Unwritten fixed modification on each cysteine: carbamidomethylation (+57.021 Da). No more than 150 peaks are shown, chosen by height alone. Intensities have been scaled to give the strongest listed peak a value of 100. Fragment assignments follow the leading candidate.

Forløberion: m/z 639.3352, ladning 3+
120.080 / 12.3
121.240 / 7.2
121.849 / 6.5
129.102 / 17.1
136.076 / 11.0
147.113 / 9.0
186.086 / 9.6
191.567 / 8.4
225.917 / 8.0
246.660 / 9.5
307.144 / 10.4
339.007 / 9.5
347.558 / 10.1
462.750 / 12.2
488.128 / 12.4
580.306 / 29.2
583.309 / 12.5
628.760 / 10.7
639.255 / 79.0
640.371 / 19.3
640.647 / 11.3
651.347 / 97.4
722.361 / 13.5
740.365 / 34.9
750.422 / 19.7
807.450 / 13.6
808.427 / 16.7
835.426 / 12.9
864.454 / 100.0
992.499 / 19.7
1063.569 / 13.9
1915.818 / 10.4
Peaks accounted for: 147.11 y_1 | 580.31 y_6 | 651.35 y_7 | 750.42 y_8 | 807.45 y_9 | 864.45 y_10 | 992.50 y_12 | 1063.57 y_13 | 740.37 b_6 | 129.10 y_1-H2O | 722.36 b_6-H2O | 835.43 b_7-H2O | 186.09 internal GAG | 120.08 imm(F) | 136.08 imm(Y)
Candidate: QSFTYLIAGAGGVAGAYAAK
Posterior probability: 0.90
PTMs: none; Backbone bonds with an ion: 9 of 19

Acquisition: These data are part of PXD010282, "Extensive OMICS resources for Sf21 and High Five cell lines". The study covers Spodoptera frugiperda and Trichoplusia ni. The sample: strain: High Five; material: cells; extract: tryptic peptides, high pH reversed-phase prefractionated; method: MaxQuant Andromeda peak list, HCD FTMS. Enzyme used for proteolysis: trypsin. Note that fragments of known charge are reported as if singly charged.